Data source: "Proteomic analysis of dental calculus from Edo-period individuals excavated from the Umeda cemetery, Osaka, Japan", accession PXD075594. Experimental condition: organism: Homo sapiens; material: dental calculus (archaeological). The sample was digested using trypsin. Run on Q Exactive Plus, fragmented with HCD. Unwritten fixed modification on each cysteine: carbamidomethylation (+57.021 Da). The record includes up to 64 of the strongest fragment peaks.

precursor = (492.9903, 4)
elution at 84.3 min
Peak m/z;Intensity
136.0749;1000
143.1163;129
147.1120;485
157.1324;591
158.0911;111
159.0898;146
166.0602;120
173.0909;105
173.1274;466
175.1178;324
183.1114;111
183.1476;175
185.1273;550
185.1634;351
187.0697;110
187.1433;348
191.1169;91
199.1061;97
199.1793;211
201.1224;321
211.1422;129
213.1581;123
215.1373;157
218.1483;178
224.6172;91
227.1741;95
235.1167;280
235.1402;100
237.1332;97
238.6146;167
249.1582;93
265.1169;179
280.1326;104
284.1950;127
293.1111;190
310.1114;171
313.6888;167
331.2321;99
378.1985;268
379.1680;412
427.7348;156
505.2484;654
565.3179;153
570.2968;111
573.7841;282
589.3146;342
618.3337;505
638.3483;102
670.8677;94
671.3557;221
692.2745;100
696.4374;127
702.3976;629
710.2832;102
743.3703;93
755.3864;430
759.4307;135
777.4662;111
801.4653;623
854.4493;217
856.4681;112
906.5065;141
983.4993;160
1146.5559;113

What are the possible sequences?
PHSGPM(ox)SIYEVHIGSWR
Confidence: secure, 99%

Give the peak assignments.
- Imm-Y, 136.0749
- y(1)-NH3+, 158.0911
- Imm-W, 159.0898
- y(1)+, 175.1178
- y(3)++, 224.6172
- b(2)+, 235.1167
- b(5)++, 238.6146
- y(6)++, 378.1985
- b(4)+, 379.1680
- y(7)++, 427.7348
- y(4)+, 505.2484
- y(9)++, 573.7841
- y(5)+, 618.3337
- b(7)-H2O+, 692.2745
- b(7)+, 710.2832
- y(6)+, 755.3864
- y(7)+, 854.4493
- y(8)+, 983.4993
- y(9)+, 1146.5559